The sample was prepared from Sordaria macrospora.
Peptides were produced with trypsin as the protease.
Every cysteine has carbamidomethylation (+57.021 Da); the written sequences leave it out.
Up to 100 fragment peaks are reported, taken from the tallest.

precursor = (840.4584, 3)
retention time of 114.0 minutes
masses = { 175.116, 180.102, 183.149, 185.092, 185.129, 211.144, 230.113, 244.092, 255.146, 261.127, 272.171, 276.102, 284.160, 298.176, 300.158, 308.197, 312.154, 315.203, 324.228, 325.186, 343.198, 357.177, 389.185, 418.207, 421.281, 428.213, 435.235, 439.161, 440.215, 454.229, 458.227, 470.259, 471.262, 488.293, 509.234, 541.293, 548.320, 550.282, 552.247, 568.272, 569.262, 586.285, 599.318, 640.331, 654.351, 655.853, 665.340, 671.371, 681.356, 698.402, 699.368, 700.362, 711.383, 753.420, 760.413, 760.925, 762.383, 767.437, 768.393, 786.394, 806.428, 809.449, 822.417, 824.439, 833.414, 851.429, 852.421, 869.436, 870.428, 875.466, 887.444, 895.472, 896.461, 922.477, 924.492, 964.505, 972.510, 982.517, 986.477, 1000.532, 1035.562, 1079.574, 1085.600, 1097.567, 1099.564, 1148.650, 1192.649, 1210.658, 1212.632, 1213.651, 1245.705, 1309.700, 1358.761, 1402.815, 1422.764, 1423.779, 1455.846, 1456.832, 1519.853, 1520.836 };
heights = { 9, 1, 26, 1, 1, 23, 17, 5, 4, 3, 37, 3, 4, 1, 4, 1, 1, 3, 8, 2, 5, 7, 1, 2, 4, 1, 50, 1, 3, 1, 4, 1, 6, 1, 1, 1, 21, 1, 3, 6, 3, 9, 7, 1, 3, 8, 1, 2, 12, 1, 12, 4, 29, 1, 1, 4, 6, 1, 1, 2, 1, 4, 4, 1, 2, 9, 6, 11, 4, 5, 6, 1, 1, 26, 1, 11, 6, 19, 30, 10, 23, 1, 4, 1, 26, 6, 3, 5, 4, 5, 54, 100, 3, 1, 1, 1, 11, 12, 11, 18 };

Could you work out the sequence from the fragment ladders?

The precursor has m/z 840.4584 and charge 3+, which gives a neutral mass of 2518.353 Da.

y ladder, read from the C-terminal end, beginning with water plus a proton (19.018):
y1 175.116: +156.098 = R
y2 272.171: +97.055 = P
y3 435.235: +163.064 = Y
y4 548.320: +113.085 = L/I
y5 711.383: +163.063 = Y
y7 986.477: +275.094 = possibly M(+15.99) + Q
y8 1099.564: +113.087 = L/I
y9 1212.632: +113.068 = L/I
y10 1309.700: +97.068 = P
y12 1519.853: +210.153 = possibly L/I + P
MH+ - last y ion: 999.51 = an unread stretch

Series: b; read from: N-terminus; start: a proton (1.007):
b? 230.113: +229.106 = possibly Q + T
b? 343.198: +113.085 = L/I
b? 458.227: +115.029 = D
b? 586.285: +128.058 = Q
b? 699.368: +113.083 = L/I
b? 786.394: +87.026 = S
b? 887.444: +101.050 = T
b? 1000.532: +113.088 = L/I
b? 1097.567: +97.035 = P
b? 1210.658: +113.091 = L/I

That gives <gap 229.106>LDQLSTLPLPLL<gap 275.094>YLYPR; these steps do not settle the rest. Each L may be isoleucine.

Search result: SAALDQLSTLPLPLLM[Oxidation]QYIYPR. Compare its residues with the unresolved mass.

- SAA: calculated 229.106, observed 229.106
- M[Oxidation]Q: calculated 275.094, observed 275.094
Total: 2518.351 Da calculated, 2518.353 Da from the precursor.

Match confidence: 0.99
Peak labels: 175.116 y1 | 272.171 y2 | 435.235 y3 | 548.320 y4 | 711.383 y5 | 986.477 y7 | 1099.564 y8 | 550.282 y8++ | 1212.632 y9 | 1309.700 y10 | 1422.764 y11 | 1519.853 y12 | 760.413 y12++ | 230.113 b3 | 343.198 b4 | 458.227 b5 | 586.285 b6 | 699.368 b7 | 786.394 b8 | 887.444 b9 | 1000.532 b10 | 1097.567 b11 | 1210.658 b12 | 255.146 y2-NH3 | 418.207 y3-NH3 | 822.417 y6-NH3 | 922.477 y7-CH4SO | 1035.562 y8-CH4SO | 1148.650 y9-CH4SO | 1245.705 y10-CH4SO | 325.186 b4-H2O | 440.215 b5-H2O | 568.272 b6-H2O | 569.262 b6-NH3 | 681.356 b7-H2O | 768.393 b8-H2O | 869.436 b9-H2O | 870.428 b9-NH3 | 982.517 b10-H2O | 1079.574 b11-H2O | 1192.649 b12-H2O | 1402.815 b14-H2O | 315.203 a4 | 671.371 a7 | 183.149 int LP-CO | 185.129 int AL | 211.144 int LP | 244.092 int DQ | 261.127 int LM[Oxidation] | 276.102 int M[Oxidation]Q | 300.158 int ALD | 308.197 int PLP | 324.228 int LPL | 357.177 int LDQ | 389.185 int LM[Oxidation]Q | 421.281 int LPLP | 428.213 int ALDQ | 439.161 int M[Oxidation]QY | 470.259 int LDQL | 471.262 int PLLM[Oxidation] | 552.247 int LM[Oxidation]QY | 599.318 int PLLM[Oxidation]Q | 762.383 int PLLM[Oxidation]QY | 1423.779 y11 13C